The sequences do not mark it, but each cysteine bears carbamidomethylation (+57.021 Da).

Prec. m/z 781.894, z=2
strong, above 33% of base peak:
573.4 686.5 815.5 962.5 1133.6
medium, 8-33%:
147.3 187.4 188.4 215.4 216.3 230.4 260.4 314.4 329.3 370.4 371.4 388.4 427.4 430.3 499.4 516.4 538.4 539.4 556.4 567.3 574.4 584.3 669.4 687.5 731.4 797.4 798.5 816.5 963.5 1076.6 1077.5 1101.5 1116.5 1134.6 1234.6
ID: VDNTGNFELGQQIK (99%)
Modified residues: none | Explained intensity: 85% | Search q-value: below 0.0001 | Protein match: Large ribosomal subunit protein uL3 (rplC, Q110A7) | Protein positions: 100-113 | Taxon: Trichodesmium erythraeum | Observed mass: 1561.773 Da
Fragment assignments: 147.3 -> y1 +K; 260.4 -> y2 +I; 388.4 -> y3 +Q; 516.4 -> y4 +Q; 573.4 -> y5 +G; 686.5 -> y6 +L; 815.5 -> y7 +E; 962.5 -> y8 +F; 1076.6 -> y9 +N; 1133.6 -> y10 +G; 567.3 -> y10^2; 1234.6 -> y11 +T; 215.4 -> b2 +VD; 329.3 -> b3 +N; 430.3 -> b4 +T; 370.4 -> y3-18; 499.4 -> y4-17; 556.4 -> y5-17; 669.4 -> y6-17; 797.4 -> y7-18; 1116.5 -> y10-17; 584.3 -> b6-17; 731.4 -> b7-17; 574.4 -> y5 iso1; 687.5 -> y6 iso1; 798.5 -> y7-18 iso1; 816.5 -> y7 iso1; 963.5 -> y8 iso1; 1077.5 -> y9 iso1; 1134.6 -> y10 iso1

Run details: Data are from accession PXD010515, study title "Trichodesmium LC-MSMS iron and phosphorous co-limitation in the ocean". The sample was prepared from Trichodesmium erythraeum IMS101. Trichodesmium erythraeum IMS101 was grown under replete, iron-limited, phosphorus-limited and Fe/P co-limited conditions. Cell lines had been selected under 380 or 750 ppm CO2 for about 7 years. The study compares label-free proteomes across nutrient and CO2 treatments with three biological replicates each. The proteins had been digested by trypsin. Which instrument? Orbitrap Fusion. Fragment m/z values are accurate only to about 0.5.